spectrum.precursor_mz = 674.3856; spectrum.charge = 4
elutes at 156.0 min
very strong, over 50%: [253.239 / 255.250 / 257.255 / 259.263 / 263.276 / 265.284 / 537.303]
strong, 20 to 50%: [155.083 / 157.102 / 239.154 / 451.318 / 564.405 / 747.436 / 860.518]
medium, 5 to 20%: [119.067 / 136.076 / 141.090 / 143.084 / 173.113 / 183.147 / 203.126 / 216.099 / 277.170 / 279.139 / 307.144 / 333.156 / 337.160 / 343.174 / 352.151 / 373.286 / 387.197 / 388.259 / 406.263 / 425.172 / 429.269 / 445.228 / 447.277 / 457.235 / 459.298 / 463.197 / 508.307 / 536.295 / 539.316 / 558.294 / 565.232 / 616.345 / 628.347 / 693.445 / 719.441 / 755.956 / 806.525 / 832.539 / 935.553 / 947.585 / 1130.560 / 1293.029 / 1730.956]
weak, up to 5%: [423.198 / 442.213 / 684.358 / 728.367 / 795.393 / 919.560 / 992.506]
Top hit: (tmtpro)-TMPILSPGNTQTLTELELK(tmtpro) - probable
Chemical formula: C107[13C]14H206N24[15N]4O37S
Mass error: -1.4 ppm
Matched intensity: 24%
Measured neutral mass: 2693.513 Da
Order not fixed by the main ion series: P3-I4, S6-E15
Annotated peaks:
- 451.318: y1 +K(tmtpro)
- 564.405: y2 +L
- 693.445: y3 +E
- 806.525: y4 +L
- 406.263: b1 +(tmtpro)-T
- 537.303: b2 +M
- 747.436: b4 +PI
- 860.518: b5 +L
- 1730.956: y13-NH3
- 616.345: b3-H2O
- 719.441: a4
- 445.228: TLTE internal

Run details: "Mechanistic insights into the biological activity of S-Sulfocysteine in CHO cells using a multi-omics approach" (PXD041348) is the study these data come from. This sample is of Cricetulus griseus origin. Conditions of this sample: run type: fraction series; strain: CHO-K1 GS; material: cells; extract: tryptic peptides, high pH reversed-phase fraction; fraction: fraction 3. Proteolysis: trypsin. Mass spectrometer used: timsTOF Pro.